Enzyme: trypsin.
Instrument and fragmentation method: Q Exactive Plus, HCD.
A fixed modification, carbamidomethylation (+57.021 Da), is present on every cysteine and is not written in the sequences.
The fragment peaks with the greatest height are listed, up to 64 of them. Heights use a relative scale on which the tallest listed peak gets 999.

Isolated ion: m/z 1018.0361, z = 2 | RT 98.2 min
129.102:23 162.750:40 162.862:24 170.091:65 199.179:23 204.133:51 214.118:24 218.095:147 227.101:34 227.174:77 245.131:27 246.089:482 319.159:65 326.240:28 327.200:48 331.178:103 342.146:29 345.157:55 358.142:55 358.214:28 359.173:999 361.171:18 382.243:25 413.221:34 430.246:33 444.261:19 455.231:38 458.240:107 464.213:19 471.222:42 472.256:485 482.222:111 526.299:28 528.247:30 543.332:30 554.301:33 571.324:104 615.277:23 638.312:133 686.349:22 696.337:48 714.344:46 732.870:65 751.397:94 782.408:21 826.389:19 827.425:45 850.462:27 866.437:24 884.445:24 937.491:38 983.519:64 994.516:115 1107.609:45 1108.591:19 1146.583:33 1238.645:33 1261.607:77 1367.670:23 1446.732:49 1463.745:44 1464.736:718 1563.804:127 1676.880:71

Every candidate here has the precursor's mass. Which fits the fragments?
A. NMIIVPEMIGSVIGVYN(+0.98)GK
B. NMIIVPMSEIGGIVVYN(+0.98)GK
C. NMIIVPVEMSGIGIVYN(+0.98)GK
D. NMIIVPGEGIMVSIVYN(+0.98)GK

The answer is A.

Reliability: firm, 99%
Interpreted peaks: 129.102 = y1-H2O, 199.179 = int II-CO, 204.133 = y2, 218.095 = a2, 227.101 = int PE, 227.174 = int II, 245.131 = int MI, 246.089 = b2, 319.159 = y3, 326.240 = int IIV, 331.178 = a3, 342.146 = b3-NH3, 358.142 = int PEM, 358.214 = int MII, 359.173 = b3, 444.261 = a4, 455.231 = b4-NH3, 464.213 = y4-H2O, 471.222 = int PEMI, 472.256 = b4, 482.222 = y4, 528.247 = int PEMIG, 543.332 = a5, 554.301 = y11 2+, 571.324 = b5, 615.277 = int PEMIGS, 638.312 = y6, 732.870 = y14 2+, 751.397 = y7, 782.408 = y15 2+, 850.462 = y8, 937.491 = y9, 994.516 = y10, 1107.609 = y11, 1238.645 = y12, 1367.670 = y13, 1446.732 = y14-H2O, 1464.736 = y14, 1563.804 = y15, 1676.880 = y16